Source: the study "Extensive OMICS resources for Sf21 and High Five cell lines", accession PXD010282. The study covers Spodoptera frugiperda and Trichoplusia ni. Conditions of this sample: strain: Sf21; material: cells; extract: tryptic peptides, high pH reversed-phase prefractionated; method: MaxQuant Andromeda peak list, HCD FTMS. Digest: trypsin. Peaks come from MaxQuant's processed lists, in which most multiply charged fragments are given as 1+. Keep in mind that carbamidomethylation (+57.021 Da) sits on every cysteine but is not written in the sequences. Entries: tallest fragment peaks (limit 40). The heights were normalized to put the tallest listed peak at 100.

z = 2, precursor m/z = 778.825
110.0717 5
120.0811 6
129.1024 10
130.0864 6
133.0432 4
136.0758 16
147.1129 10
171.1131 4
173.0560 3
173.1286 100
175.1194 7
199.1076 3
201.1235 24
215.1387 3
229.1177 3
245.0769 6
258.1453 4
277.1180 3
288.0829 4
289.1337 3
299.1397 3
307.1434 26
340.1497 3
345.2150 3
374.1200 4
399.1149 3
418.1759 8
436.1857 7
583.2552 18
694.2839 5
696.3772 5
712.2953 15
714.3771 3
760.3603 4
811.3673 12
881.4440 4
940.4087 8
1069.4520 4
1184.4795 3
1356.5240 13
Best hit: SLGDDEEVEFECK (99%)
Modifications: only the fixed ones
Monoisotopic mass: 1555.6348 Da
Precursor neutral mass: 1555.635 Da
Fragment ions: {"y_1 +K": 147.1129, "y_2 +C": 307.1434, "y_3 +E": 436.1857, "y_4 +F": 583.2552, "y_5 +E": 712.2953, "y_6 +V": 811.3673, "y_7 +E": 940.4087, "y_8 +E": 1069.4520, "y_9 +D": 1184.4795, "y_11 +GD": 1356.5240, "b_2 +SL": 201.1235, "b_3 +G": 258.1453, "y_1-H2O": 129.1024, "y_1-NH3": 130.0864, "y_2-H2O": 289.1337, "y_3-H2O": 418.1759, "y_5-H2O": 694.2839, "a_2": 173.1286, "internal-LG": 171.1131, "internal-GD": 173.0560, "internal-EV": 229.1177, "internal-DE": 245.0769, "internal-EF": 277.1180, "internal-GDD": 288.0829, "internal-DEE": 374.1200, "immonium F": 120.0811, "immonium C(cam)": 133.0432}